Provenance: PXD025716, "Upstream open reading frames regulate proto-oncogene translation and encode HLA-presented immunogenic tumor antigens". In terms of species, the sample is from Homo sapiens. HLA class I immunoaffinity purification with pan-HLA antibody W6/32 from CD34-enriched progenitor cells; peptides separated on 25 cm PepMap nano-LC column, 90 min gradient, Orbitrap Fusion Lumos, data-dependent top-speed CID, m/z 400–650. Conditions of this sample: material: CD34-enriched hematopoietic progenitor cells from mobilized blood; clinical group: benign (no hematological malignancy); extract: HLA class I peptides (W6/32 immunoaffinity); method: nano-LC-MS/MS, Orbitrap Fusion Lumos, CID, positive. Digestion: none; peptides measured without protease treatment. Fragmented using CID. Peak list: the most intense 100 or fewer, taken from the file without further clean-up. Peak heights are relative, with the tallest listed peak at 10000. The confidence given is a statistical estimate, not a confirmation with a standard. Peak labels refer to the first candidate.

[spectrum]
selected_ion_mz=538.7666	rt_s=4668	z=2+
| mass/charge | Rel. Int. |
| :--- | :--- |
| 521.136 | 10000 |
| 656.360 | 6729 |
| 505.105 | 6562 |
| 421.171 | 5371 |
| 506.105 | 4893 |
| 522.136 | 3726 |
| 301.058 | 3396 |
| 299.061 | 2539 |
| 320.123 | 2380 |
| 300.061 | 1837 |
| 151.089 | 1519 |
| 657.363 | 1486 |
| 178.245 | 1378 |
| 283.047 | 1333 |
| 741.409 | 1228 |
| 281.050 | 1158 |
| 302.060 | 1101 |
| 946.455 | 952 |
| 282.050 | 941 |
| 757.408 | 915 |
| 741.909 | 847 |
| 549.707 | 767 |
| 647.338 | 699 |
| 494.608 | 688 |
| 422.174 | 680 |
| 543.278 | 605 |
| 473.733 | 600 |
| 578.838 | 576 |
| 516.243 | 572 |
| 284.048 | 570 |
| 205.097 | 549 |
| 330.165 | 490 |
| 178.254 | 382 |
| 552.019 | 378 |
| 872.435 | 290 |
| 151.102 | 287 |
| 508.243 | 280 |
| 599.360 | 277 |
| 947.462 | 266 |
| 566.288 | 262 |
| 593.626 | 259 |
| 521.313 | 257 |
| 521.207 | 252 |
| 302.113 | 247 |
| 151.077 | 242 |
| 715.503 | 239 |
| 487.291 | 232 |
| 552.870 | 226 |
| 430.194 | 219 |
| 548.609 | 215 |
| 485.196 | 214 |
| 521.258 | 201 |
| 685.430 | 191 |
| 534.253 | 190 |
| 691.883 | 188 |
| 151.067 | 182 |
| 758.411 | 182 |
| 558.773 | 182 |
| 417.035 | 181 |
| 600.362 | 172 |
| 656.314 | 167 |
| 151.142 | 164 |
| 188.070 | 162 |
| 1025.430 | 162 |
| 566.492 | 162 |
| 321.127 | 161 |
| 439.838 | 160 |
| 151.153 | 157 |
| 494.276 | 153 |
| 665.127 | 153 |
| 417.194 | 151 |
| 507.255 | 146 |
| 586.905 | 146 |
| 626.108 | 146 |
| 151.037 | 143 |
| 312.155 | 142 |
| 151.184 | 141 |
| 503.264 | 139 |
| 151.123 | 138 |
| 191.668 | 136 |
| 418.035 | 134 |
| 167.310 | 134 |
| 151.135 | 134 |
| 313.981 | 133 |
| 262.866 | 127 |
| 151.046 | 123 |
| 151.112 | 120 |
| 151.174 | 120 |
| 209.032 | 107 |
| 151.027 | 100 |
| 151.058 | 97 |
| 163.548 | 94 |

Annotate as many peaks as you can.
y1 (205.097), y2 (320.123), y3 (421.171), y4 (534.253), y5 (647.338), b4 (430.194), b5 (543.278), b6 (656.360), b7 (757.408), b8 (872.435), y2-H2O (302.113), y4-H2O (516.243), internal LTD-H2O (312.155), internal LTD (330.165), y2 isotope (321.127), y3 isotope (422.174), b6 isotope (657.363), b7 isotope (758.411)

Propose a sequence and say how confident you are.
AETQILTDW
Certainty: 99%